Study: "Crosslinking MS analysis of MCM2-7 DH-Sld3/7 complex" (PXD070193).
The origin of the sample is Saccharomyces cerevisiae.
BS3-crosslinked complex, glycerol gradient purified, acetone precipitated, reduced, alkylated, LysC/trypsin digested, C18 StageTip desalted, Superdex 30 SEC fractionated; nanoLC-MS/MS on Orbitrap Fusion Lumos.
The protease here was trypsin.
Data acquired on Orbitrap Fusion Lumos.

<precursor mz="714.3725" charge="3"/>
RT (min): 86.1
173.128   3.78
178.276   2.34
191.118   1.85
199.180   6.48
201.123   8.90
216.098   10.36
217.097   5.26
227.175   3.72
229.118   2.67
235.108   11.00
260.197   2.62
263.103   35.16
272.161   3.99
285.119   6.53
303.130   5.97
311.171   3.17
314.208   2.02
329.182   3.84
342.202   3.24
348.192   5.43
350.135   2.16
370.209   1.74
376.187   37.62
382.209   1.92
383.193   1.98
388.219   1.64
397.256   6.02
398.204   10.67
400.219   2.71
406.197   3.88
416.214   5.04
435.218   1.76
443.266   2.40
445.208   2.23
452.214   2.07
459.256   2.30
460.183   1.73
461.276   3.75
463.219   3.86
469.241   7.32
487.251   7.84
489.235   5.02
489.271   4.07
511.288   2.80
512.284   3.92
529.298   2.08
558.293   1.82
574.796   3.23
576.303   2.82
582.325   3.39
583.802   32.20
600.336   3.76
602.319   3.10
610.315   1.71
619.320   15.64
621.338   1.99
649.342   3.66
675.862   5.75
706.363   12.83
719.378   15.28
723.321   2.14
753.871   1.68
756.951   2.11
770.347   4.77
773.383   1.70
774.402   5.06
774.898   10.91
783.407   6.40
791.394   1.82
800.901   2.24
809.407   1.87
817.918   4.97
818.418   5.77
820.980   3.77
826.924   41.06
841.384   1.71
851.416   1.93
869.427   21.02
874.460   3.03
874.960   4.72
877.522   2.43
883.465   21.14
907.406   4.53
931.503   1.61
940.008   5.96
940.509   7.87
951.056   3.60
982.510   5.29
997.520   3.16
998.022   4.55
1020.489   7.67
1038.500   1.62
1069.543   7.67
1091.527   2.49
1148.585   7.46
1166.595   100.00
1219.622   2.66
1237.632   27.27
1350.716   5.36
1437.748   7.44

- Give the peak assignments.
  * 260.197 = y2 +IK
* 397.256 = y3 +H
* 512.284 = y4 +D
* 649.342 = y5 +H
* 706.363 = y6 +G
* 869.427 = y7 +Y
* 435.218 = y7++
* 982.510 = y8 +I
* 1069.543 = y9 +S
* 1166.595 = y10 +P
* 583.802 = y10++
* 1237.632 = y11 +A
* 619.320 = y11++
* 1350.716 = y12 +L
* 675.862 = y12++
* 1437.748 = y13 +S
* 719.378 = y13++
* 783.407 = y14++ +Q
* 826.924 = y15++ +S
* 883.465 = y16++ +L
* 940.008 = y17++ +I
* 997.520 = y18++ +D
* 263.103 = b2 +FD
* 376.187 = b3 +I
* 489.271 = b4 +L
* 576.303 = b5 +S
* 791.394 = b7 +QS
* 851.416 = y7-H2O
* 1148.585 = y10-H2O
* 574.796 = y10-H2O++
* 1219.622 = y11-H2O
* 610.315 = y11-H2O++
* 774.402 = y14-H2O++
* 774.898 = y14-NH3++
* 817.918 = y15-H2O++
* 874.460 = y16-H2O++
* 874.960 = y16-NH3++
* 558.293 = b5-H2O
* 773.383 = b7-H2O
* 235.108 = a2
* 348.192 = a3
* 461.276 = a4
* 173.128 = LS-CO internal
* 199.180 = IL-CO internal
* 201.123 = LS internal
* 216.098 = SQ internal
* 227.175 = IL internal
* 229.118 = DI internal
* 272.161 = SLA internal
* 285.119 = SQS-H2O internal
* 303.130 = SQS internal
* 311.171 = LSQ-H2O internal
* 314.208 = ILS internal
* 329.182 = LSQ internal
* 342.202 = DIL internal
* 400.219 = QSLA internal
* 416.214 = LSQS internal
* 818.418 = y15-H2O++ isotope
* 940.509 = y17++ isotope
* 998.022 = y18++ isotope

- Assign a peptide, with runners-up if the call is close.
  - FDILSQSLAPSIYGHDHIK [very strong]

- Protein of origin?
  DNA replication licensing factor MCM3 (MCM3, P24279), residues 360 to 378.

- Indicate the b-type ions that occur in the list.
  b2, b3, b4, b5 and b7.